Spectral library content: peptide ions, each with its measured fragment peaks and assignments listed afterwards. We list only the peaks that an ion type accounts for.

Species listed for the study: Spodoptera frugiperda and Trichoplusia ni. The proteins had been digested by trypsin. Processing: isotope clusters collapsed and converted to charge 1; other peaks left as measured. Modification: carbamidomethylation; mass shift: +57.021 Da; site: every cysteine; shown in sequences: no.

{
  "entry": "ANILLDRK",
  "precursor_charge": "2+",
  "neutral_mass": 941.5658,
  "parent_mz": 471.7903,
  "mz": [129.102, 147.113, 158.092, 169.062, 186.088, 199.180, 200.139, 227.175, 228.134, 271.177, 299.171, 303.214, 322.708, 412.253, 418.243, 531.325, 644.409, 757.494],
  "intensity": [3, 2, 6, 11, 72, 3, 9, 3, 2, 2, 21, 13, 3, 3, 18, 66, 100, 50],
  "assignment": ["y1-H2O", "y1", "a2", "b2-NH3", "b2", "int. IL-CO", "int. NI-CO", "int. IL", "int. NI", "a3", "b3", "y2", "y5^2", "b4", "y3", "y4", "y5", "y6"]
}
Reliability: 0.99

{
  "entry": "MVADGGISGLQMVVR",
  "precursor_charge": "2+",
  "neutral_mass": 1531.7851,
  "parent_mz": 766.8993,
  "mz": [175.119, 201.123, 203.122, 231.116, 386.202, 632.358, 802.466, 889.494, 1002.577, 1059.606, 1116.608, 1231.638, 1302.691],
  "intensity": [13, 5, 56, 21, 5, 6, 26, 100, 7, 22, 35, 28, 48],
  "assignment": ["y1", "int. IS", "a2", "b2", "int. SGLQ", "y5", "y7", "y8", "y9", "y10", "y11", "y12", "y13"]
}
Reliability: 0.99

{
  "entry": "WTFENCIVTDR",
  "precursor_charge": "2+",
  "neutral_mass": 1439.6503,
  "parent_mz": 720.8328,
  "mz": [120.081, 159.092, 175.119, 221.129, 249.124, 260.140, 270.124, 275.081, 277.118, 288.135, 290.149, 391.195, 417.192, 490.264, 603.348, 763.379, 877.418, 988.453, 1006.468, 1136.508, 1153.531, 1254.582],
  "intensity": [13, 34, 25, 3, 4, 9, 9, 3, 5, 10, 5, 20, 4, 27, 17, 26, 51, 10, 33, 3, 100, 47],
  "assignment": ["immonium F", "immonium W", "y1", "int. TF-CO", "int. TF", "a2", "b2-H2O", "int. NC", "int. FE", "b2", "y2", "y3", "b3-H2O", "y4", "y5", "y6", "y7", "y8-H2O", "y8", "y9-NH3", "y9", "y10"]
}
Reliability: 0.99